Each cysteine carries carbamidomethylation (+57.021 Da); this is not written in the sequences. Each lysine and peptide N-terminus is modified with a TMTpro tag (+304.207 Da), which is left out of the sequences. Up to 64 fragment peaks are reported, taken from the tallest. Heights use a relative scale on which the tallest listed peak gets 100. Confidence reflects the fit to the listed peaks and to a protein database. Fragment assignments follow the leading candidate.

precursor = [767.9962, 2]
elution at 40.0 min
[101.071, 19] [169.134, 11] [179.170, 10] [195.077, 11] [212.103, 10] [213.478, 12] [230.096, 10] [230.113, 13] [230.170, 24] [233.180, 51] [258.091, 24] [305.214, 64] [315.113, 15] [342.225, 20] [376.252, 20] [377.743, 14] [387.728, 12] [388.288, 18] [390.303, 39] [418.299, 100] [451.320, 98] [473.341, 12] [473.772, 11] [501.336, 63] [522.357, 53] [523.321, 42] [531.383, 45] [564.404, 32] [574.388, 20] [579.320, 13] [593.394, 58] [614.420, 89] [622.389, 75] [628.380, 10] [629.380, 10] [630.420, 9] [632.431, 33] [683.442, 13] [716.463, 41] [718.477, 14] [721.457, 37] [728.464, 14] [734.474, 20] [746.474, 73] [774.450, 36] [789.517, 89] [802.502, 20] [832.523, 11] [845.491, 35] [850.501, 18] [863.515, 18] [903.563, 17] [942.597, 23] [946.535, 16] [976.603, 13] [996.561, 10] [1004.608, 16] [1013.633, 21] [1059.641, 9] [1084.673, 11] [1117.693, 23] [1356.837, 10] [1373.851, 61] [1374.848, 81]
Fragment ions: y1 at 451.320, y2 at 522.357, y3 at 593.394, y5 at 789.517, y6 at 903.563, y7 at 1004.608, y8 at 1117.693, b1 at 418.299, b2 at 531.383, b3 at 632.431, b4 at 746.474, b6 at 942.597, b7 at 1013.633, b8 at 1084.673, b3-H2O at 614.420, b4-H2O at 728.464, a1 at 390.303, a4 at 718.477, internal NP at 212.103, intact tag at 305.214
Candidate: ILTNPVAAK, 0.99
Modifications: only the fixed ones
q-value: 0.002

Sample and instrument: In terms of species, the sample is from Homo sapiens. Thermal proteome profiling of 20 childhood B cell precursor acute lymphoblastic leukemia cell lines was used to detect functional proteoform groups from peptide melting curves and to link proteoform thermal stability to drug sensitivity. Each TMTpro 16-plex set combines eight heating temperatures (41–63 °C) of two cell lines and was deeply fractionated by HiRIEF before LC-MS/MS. Protein digestion was performed with trypsin. Note that the data were acquired on Q Exactive HF with HCD fragmentation.